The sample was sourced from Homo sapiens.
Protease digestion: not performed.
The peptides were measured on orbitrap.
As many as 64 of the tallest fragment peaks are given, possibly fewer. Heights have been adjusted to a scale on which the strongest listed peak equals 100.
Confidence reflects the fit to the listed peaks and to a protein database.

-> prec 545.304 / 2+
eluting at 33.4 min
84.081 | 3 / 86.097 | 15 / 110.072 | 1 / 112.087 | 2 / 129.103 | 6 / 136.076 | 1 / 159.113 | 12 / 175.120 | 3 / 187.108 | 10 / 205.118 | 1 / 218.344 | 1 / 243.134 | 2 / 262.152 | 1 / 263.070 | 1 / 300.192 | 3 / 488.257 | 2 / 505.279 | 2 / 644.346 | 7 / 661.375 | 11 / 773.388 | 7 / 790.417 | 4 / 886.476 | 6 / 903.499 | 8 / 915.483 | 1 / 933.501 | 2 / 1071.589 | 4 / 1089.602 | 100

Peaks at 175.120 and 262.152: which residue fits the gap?
A difference of 87.032 is observed; it matches serine (S), residue mass 87.032.

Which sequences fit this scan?
SVIEGVSRSR
Estimated probability: 0.99

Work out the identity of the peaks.
175.120 → y1
262.152 → y2
505.279 → y4
661.375 → y6
790.417 → y7
903.499 → y8
187.108 → b2
300.192 → b3
915.483 → b9
488.257 → y4-NH3
644.346 → y6-NH3
773.388 → y7-NH3
886.476 → y8-NH3
159.113 → a2
1089.602 → prec
243.134 → internal-IE
86.097 → L/I immonium
112.087 → R-NH3 immonium

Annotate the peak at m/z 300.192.
Assignment for m/z 300.192: b3, i.e. the first 3 residues (SVI), charge 1+.

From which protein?
BTB/POZ domain-containing protein 9 (BTBD9, Q96Q07), residues 435 to 444.

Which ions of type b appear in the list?
b2, b3 and b9.

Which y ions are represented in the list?
y1, y2, y4, y6, y7 and y8.